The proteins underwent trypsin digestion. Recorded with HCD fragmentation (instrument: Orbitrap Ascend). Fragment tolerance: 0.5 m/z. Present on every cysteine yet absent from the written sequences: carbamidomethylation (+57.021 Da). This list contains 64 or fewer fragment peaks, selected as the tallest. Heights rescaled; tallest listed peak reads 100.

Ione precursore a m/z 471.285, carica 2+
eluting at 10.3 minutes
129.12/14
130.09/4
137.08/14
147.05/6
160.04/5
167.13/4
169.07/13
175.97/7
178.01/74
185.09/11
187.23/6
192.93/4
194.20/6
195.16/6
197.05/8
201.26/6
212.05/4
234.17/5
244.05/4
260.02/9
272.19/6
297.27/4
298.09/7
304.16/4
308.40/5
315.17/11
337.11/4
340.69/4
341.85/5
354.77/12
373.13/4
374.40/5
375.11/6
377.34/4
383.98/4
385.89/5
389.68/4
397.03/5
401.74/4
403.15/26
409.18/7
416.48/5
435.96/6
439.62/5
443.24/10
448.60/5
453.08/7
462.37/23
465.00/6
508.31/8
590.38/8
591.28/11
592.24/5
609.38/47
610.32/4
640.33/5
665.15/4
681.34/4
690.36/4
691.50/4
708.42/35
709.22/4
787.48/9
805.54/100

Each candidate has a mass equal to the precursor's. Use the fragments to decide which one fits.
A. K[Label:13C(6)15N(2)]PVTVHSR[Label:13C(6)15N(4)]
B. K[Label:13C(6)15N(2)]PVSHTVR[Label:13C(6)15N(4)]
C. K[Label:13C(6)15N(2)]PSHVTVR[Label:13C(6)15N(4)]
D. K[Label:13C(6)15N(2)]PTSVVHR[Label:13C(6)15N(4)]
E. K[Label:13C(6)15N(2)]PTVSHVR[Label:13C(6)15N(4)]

Which one? A, K[Label:13C(6)15N(2)]PVTVHSR[Label:13C(6)15N(4)].

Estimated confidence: 99%
Assignments: 167.13 = y1-H2O, 185.09 = y1, 234.17 = b2, 272.19 = y2, 315.17 = b3-H2O, 354.77 = y6^2, 403.15 = y7^2, 409.18 = y3, 462.37 = precursor-H2O^2, 508.31 = y4, 591.28 = y5-H2O, 609.38 = y5, 610.32 = y5 M+1, 690.36 = y6-H2O, 708.42 = y6, 787.48 = y7-H2O, 805.54 = y7